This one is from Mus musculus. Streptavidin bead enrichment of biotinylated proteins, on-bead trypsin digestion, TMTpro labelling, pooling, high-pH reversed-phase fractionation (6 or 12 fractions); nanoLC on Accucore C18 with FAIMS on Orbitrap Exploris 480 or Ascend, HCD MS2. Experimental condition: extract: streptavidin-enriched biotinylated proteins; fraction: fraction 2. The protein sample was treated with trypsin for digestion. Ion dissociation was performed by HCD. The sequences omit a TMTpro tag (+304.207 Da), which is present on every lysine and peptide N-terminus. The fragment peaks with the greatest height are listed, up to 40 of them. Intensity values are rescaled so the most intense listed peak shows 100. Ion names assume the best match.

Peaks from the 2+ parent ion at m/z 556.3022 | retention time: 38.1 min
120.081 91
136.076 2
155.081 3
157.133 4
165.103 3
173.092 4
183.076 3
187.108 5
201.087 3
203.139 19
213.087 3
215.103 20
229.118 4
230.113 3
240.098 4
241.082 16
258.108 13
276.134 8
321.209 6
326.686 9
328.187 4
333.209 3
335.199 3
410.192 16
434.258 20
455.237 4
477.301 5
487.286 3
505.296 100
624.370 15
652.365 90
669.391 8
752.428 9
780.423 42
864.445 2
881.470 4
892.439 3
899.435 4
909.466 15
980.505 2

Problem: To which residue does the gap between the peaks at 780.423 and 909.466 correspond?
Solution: Gap 129.043: glutamate (E), residue mass 129.043.

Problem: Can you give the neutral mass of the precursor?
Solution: First m/z − 1.00728, then × 2: 1110.590 Da.

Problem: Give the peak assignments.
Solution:
- 203.14: y_2
- 434.26: b_1
- 505.30: b_2
- 652.37: b_3
- 780.42: b_4
- 909.47: b_5
- 980.51: b_6
- 487.29: b_2-H2O
- 892.44: b_5-NH3
- 477.30: a_2
- 624.37: a_3
- 752.43: a_4
- 881.47: a_5
- 173.09: int. EA-CO
- 183.08: int. EA-H2O
- 201.09: int. EA
- 230.11: int. QE-CO
- 240.10: int. QE-H2O
- 258.11: int. QE
- 276.13: int. FQ
- 120.08: imm. F

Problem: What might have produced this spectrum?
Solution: EAFQEAL
Certainty: high
Other contenders: n/a